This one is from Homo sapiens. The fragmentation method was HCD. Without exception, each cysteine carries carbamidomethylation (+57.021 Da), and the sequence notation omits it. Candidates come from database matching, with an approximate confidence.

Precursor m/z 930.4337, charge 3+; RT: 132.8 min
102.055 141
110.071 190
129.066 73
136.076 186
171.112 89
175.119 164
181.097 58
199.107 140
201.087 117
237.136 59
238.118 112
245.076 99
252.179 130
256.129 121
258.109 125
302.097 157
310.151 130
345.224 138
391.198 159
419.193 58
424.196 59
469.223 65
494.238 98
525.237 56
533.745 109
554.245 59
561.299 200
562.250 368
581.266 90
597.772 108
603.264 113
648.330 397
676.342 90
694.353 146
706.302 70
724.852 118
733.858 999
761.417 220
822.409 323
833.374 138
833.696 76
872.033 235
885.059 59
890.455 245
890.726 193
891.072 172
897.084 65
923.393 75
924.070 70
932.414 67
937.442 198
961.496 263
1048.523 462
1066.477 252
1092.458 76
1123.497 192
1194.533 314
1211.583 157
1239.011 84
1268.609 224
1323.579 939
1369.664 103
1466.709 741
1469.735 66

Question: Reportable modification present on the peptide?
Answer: No modification to report.

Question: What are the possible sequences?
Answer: HVQESLQDEGAEPTGYSAELSSEGIR
Estimated confidence: confident

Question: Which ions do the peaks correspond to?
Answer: y(1) = 175.119; y(3) = 345.224; y(5) = 561.299; y(6) = 648.330; y(7) = 761.417; y(8) = 890.455; y(9) = 961.496; y(10) = 1048.523; y(11) = 1211.583; y(12) = 1268.609; y(13) = 1369.664; y(14) = 1466.709; y(14)^2 = 733.858; b(2) = 237.136; b(4) = 494.238; b(5) = 581.266; b(6) = 694.353; b(7) = 822.409; b(8) = 937.442; b(8)^2 = 469.223; b(9) = 1066.477; b(9)^2 = 533.745; b(10) = 1123.497; b(10)^2 = 562.250; b(11) = 1194.533; b(11)^2 = 597.772; b(12) = 1323.579; y(14)-18^2 = 724.852; b(6)-18 = 676.342; b(9)-17^2 = 525.237; internal GA = 129.066; internal GI = 171.112; internal PT-18 = 181.097; internal PT = 199.107; internal AE = 201.087; internal PTG-18 = 238.118; internal DE = 245.076; internal PTG = 256.129; internal QE = 258.109; internal DEG = 302.097; internal PTGY = 419.193; E immonium = 102.055; H immonium = 110.071; Y immonium = 136.076